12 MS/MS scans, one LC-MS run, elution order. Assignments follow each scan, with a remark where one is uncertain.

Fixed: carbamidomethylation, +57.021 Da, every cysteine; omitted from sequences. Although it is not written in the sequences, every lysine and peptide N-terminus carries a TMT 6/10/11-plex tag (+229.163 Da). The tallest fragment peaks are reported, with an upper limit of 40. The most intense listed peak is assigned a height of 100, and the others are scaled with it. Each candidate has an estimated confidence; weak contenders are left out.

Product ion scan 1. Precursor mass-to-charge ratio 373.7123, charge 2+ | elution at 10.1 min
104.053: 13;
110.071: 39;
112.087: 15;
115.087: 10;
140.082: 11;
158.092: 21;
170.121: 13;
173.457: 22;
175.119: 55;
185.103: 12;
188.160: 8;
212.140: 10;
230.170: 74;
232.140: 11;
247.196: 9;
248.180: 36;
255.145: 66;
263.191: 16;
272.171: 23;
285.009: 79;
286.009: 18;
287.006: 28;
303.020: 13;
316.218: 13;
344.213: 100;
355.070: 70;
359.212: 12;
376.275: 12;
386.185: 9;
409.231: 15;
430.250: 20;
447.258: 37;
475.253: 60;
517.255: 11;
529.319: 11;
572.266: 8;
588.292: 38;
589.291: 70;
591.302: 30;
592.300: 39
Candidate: GGGGGGR
ID confidence: very likely, 90%
Monoisotopic mass: 745.4034 Da | Cleavages seen: 3 of 6 | Precursor neutral mass: 745.410 Da
Annotation:
mz,ion
112.09,immonium R-NH3
158.09,y1-NH3
175.12,y1
230.17,cleaved tag
232.14,y2
316.22,a2
344.21,b2
386.19,y5-NH3

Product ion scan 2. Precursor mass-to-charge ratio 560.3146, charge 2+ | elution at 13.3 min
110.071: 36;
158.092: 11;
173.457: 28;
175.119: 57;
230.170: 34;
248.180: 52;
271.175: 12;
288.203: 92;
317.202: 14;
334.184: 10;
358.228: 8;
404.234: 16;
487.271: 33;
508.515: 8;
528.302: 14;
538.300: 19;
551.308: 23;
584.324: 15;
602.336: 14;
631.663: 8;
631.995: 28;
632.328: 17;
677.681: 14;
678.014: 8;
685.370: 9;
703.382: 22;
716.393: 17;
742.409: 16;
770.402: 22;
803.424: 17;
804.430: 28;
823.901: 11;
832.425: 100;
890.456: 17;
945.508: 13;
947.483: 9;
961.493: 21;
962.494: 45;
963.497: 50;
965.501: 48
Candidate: SSPTTELR
ID confidence: near certain, 99%
Monoisotopic mass: 1118.6134 Da | Cleavages seen: 6 of 7 | Precursor neutral mass: 1118.615 Da
Annotation:
mz,ion
158.09,y1-NH3
175.12,y1
230.17,cleaved tag
271.18,y2-NH3
288.20,y2
317.20,b1
404.23,b2
551.31,parent-H2O^2
584.32,b4-H2O
602.34,b4
685.37,b5-H2O
703.38,b5
716.39,y6
803.42,y7
804.43,a6
832.43,b6
945.51,b7

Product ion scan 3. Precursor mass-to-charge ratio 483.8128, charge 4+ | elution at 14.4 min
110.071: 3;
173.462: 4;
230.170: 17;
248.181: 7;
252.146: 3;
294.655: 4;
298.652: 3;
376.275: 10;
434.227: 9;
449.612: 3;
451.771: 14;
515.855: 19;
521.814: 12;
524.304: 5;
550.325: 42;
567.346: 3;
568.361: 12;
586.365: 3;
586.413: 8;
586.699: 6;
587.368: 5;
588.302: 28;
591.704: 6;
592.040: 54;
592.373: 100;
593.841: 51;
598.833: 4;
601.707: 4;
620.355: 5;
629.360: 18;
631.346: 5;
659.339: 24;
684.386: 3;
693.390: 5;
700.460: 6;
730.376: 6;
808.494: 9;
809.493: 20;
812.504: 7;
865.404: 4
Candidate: AEKDSKPIK
ID confidence: very likely, 90%
Monoisotopic mass: 1931.2227 Da | Cleavages seen: 3 of 8 | Precursor neutral mass: 1931.222 Da
Annotation:
mz,ion
230.17,cleaved tag
376.28,y1
449.61,b6^3
451.77,b4^2
515.86,y5^2
586.41,y3

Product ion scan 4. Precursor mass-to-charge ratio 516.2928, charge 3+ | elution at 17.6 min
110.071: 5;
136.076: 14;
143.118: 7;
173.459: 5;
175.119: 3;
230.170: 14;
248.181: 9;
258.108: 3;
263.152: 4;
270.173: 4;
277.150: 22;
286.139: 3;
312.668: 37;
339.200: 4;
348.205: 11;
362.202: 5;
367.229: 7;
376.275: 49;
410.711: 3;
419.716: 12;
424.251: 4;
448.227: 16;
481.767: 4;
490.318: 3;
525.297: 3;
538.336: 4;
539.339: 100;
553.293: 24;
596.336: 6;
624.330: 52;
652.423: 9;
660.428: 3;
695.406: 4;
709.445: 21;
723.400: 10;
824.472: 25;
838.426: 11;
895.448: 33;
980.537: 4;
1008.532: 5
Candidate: HGEAVDGLYK
ID confidence: near certain, 99%
Monoisotopic mass: 1545.8557 Da | Cleavages seen: 9 of 9 | Precursor neutral mass: 1545.857 Da
Annotation:
mz,ion
110.07,immonium H
136.08,immonium Y
230.17,cleaved tag
258.11,int GEA
270.17,y2^2
277.15,b3^2
286.14,int AVD
312.67,b4^2
362.20,b5^2
367.23,b1
376.28,y1
410.71,b6-H2O^2
419.72,b6^2
424.25,b2
448.23,b7^2
525.30,a3
539.34,y2
553.29,b3
596.34,a4
624.33,b4
652.42,y3
695.41,a5
709.45,y4
723.40,b5
824.47,y5
838.43,b6
895.45,b7
980.54,a8
1008.53,b8

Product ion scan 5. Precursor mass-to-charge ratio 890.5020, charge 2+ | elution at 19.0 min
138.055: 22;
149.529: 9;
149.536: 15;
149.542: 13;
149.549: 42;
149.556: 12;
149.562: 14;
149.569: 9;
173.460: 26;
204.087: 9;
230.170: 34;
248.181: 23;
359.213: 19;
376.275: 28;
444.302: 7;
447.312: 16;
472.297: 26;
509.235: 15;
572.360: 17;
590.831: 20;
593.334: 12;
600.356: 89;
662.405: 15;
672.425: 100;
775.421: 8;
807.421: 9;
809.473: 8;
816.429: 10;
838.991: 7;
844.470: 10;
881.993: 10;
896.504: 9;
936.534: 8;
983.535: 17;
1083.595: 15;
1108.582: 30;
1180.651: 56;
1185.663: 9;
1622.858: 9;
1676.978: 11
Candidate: ELQPPAAGDPQAK
ID confidence: near certain, 99%
Monoisotopic mass: 1778.9932 Da | Cleavages seen: 8 of 12 | Precursor neutral mass: 1778.989 Da
Annotation:
mz,ion
230.17,cleaved tag
359.21,b1
376.28,y1
444.30,a2
447.31,y2
472.30,b2
509.24,int PPAAGD
572.36,a3
590.83,y10^2
600.36,b3
672.43,y4
844.47,y6
881.99,parent-NH3^2
936.53,b7
1083.60,y9
1108.58,b9
1180.65,y10

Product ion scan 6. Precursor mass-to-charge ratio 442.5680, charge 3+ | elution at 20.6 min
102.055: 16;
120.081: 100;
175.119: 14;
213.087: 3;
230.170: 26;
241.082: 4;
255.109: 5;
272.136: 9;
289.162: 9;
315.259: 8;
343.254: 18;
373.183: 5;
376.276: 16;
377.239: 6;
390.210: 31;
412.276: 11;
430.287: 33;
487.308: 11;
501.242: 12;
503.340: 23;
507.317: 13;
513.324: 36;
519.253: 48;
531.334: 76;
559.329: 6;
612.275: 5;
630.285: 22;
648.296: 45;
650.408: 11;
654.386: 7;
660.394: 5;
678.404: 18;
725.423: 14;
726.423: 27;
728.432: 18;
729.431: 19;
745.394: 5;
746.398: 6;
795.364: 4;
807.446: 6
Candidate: LSTFEETNR
ID confidence: near certain, 99%
Monoisotopic mass: 1324.6826 Da | Cleavages seen: 8 of 8 | Precursor neutral mass: 1324.682 Da
Annotation:
mz,ion
102.06,immonium E
120.08,immonium F
175.12,y1
230.17,cleaved tag
272.14,y2-NH3
289.16,y2
315.26,a1
343.25,b1
373.18,y3-NH3
390.21,y3
412.28,b2-H2O
430.29,b2
501.24,y4-H2O
503.34,a3
513.32,b3-H2O
519.25,y4
531.33,b3
630.29,y5-H2O
648.30,y5
650.41,a4
660.39,b4-H2O
678.40,b4
795.36,y6
807.45,b5

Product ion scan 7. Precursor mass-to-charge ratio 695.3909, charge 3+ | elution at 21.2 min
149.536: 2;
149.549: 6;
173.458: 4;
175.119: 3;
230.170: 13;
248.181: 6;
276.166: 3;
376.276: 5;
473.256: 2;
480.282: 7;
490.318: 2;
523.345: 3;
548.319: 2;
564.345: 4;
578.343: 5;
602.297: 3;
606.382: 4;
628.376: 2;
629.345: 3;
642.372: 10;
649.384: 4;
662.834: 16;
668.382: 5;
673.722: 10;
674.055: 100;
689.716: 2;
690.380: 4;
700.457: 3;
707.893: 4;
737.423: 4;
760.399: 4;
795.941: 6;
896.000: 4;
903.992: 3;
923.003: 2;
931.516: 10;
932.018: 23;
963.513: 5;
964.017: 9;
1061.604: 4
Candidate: NEEKPVQMM(ox)FK
ID confidence: likely, 80%
Lower-ranked matches: NEEKPVQM(ox)MFK (long shot, 10%)
Positional isomers that this scan does not fully resolve.
Precursor neutral mass: 2083.151 Da
Annotation under the best match:
mz,ion
230.17,cleaved tag
376.28,y1
473.26,b2
480.28,b4^2
523.35,y2
578.34,b6^2
602.30,b3
606.38,y3-CH4SO
642.37,b7^2
674.06,parent-CH4SO^3
689.72,parent-NH3^3
707.89,b8^2
737.42,y4-CH4SO
1061.60,y7-CH4SO

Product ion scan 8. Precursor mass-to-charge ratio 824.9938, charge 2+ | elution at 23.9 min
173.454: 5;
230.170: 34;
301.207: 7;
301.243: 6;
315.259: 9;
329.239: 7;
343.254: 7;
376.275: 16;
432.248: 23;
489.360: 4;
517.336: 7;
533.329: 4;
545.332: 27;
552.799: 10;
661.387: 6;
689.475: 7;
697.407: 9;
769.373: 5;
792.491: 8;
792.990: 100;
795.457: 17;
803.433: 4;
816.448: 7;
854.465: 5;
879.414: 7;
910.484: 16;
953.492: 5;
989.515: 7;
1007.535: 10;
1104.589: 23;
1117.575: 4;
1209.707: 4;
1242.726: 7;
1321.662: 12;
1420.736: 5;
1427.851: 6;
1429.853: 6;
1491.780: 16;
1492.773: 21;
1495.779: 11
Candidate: IM(ox)QENVSLIK
ID confidence: very likely, 90%
Monoisotopic mass: 1647.9635 Da | Cleavages seen: 4 of 9 | Precursor neutral mass: 1647.973 Da
Annotation:
mz,ion
230.17,cleaved tag
315.26,a1
343.25,b1
376.28,y1
489.36,y2
689.48,y4
792.99,parent-CH4SO^2
1209.71,b9-CH4SO
1242.73,y9-CH4SO

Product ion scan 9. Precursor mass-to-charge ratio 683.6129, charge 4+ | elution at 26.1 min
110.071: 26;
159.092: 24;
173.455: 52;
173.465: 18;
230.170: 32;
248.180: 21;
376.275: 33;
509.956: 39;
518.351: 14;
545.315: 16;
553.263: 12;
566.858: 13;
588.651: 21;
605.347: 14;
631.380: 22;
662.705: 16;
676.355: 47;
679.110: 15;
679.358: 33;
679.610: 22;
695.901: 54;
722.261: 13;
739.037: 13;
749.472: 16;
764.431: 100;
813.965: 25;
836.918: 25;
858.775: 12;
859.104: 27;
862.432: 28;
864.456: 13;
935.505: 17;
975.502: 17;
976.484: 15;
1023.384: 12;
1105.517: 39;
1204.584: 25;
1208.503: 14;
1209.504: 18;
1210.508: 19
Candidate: VSEMWNEVHEEKEQAAK
ID confidence: near certain, 99%
Monoisotopic mass: 2730.4256 Da | Cleavages seen: 11 of 16 | Precursor neutral mass: 2730.422 Da
Annotation:
mz,ion
110.07,immonium H
159.09,immonium W
230.17,cleaved tag
376.28,y1
509.96,y9^3
518.35,y3
545.32,b3
566.86,y6^2
631.38,y7^2
676.36,b4
679.11,parent-H2O^4
679.36,parent-NH3^4
679.61,parent-NH3^4 13C
695.90,y8^2
764.43,y9^2
813.97,y10^2
862.43,b5
935.51,y12^2
976.48,b6
1105.52,b7
1204.58,b8

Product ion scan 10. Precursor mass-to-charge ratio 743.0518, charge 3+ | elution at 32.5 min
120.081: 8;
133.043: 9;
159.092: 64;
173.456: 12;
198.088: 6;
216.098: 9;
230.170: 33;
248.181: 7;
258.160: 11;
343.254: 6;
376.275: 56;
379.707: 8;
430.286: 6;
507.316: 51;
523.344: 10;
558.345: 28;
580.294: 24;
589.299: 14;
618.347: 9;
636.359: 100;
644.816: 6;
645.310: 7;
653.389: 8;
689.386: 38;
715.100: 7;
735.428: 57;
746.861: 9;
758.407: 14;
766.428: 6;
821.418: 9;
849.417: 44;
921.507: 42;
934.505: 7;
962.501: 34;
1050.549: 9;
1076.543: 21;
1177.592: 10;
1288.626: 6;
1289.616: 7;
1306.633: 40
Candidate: LSQMCLNTEWVEMK
ID confidence: near certain, 99%
Monoisotopic mass: 2226.1253 Da | Cleavages seen: 13 of 13 | Precursor neutral mass: 2226.134 Da
Annotation:
mz,ion
133.04,immonium C(cam)
159.09,immonium W
198.09,int SQ-H2O
216.10,int SQ
230.17,cleaved tag
343.25,b1
376.28,y1
430.29,b2
507.32,y2
558.35,b3
618.35,y3-H2O
636.36,y3
689.39,b4
735.43,y4
821.42,a5
849.42,b5
921.51,y5
934.51,a6
962.50,b6
1050.55,y6
1076.54,b7
1177.59,b8
1288.63,b9-H2O
1289.62,b9-NH3
1306.63,b9

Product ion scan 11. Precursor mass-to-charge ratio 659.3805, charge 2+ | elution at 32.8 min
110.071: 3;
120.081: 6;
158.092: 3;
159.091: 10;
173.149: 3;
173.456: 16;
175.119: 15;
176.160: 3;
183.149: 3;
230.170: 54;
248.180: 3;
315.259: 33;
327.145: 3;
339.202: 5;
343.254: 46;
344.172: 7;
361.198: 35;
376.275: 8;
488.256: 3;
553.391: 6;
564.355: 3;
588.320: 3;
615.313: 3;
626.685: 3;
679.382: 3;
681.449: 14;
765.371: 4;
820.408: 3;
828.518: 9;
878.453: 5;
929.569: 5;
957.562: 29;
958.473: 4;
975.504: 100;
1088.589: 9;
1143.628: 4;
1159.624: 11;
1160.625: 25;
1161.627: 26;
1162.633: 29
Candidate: LPLQFEWR
ID confidence: near certain, 99%
Monoisotopic mass: 1316.7444 Da | Cleavages seen: 7 of 7 | Precursor neutral mass: 1316.746 Da
Annotation:
mz,ion
120.08,immonium F
158.09,y1-NH3
159.09,immonium W
175.12,y1
230.17,cleaved tag
315.26,a1
339.20,int PLQ
343.25,b1
344.17,y2-NH3
361.20,y2
488.26,y7^2
553.39,b3
615.31,int PLQFE
681.45,b4
765.37,y5
828.52,b5
878.45,y6
929.57,a6
957.56,b6
958.47,y7-NH3
975.50,y7

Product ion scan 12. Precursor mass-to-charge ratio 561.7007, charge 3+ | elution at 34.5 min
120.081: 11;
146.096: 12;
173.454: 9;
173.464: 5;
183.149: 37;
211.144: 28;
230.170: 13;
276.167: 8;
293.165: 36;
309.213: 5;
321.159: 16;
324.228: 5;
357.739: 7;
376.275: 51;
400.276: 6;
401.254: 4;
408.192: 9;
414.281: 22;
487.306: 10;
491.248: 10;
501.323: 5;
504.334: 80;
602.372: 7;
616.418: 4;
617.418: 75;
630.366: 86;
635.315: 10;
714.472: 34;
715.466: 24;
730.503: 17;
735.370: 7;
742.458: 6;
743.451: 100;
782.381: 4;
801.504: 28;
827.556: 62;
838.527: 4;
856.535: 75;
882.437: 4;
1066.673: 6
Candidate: GITEILPILQK
ID confidence: near certain, 99%
Monoisotopic mass: 1682.0748 Da | Cleavages seen: 9 of 10 | Precursor neutral mass: 1682.080 Da
Annotation:
mz,ion
183.15,int LP-CO
211.14,int LP
230.17,cleaved tag
309.21,y3^2
324.23,int ILP
376.28,y1
400.28,b2
414.28,y5^2
487.31,y2-NH3
501.32,b3
504.33,y2
602.37,a4
617.42,y3
630.37,b4
730.50,y4
743.45,b5
827.56,y5
838.53,b6-H2O
856.54,b6
1066.67,b8

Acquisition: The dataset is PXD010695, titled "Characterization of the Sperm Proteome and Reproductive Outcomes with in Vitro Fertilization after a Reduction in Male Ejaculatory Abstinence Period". Sample organism: Homo sapiens. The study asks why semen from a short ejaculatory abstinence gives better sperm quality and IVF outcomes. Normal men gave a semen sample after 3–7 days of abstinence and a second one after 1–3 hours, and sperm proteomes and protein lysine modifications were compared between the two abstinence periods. Sperm proteins digested with trypsin; label-free LC-MS/MS proteomics and analysis of lysine modifications (trimethyl, butyryl, propionyl, malonyl). Experimental condition: material: sperm from semen; clinical group: normal. Protein digestion was performed with trypsin. Instrument: Orbitrap Fusion, HCD.